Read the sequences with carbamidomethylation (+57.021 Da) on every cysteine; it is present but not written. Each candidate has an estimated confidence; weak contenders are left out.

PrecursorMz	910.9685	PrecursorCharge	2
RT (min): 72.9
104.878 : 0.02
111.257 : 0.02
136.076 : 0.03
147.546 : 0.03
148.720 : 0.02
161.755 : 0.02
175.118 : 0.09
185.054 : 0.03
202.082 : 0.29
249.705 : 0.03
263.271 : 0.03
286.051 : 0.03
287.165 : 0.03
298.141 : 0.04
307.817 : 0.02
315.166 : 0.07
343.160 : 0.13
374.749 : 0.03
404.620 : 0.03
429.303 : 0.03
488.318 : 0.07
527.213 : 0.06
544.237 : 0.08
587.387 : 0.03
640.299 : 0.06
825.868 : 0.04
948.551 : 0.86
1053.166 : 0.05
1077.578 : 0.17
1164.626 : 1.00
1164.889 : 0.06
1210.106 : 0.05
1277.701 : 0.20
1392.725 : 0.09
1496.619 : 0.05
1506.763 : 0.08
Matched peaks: 175.118 y1; 488.318 y4; 587.387 y5; 948.551 y8; 1077.578 y9; 1164.626 y10; 1277.701 y11; 1392.725 y12; 1506.763 y13; 202.082 b2; 315.166 b3; 544.237 b5; 185.054 b2-NH3; 298.141 b3-NH3; 527.213 b5-NH3; 640.299 b6-NH3; 343.160 int. IND; 136.076 immonium Y
Shortlist:
1. SNINDISEPTYVSILR (very strong)
PTMs: none | Error: -5.0 ppm | Share of listed intensity explained: 85% | Bond coverage: 10 of 15 | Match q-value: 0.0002 | Precursor neutral mass: 1819.922 Da | Order taken from the database: S1-N2, P9-Y11, S13-L15

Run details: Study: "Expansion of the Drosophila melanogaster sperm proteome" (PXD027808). Biological source: Drosophila melanogaster. Conditions of this sample: strain: w1118; material: sperm from seminal vesicles; time: 7 days old; medium: cornmeal medium. Proteins were cut into peptides with trypsin. Note that the instrument was Q Exactive.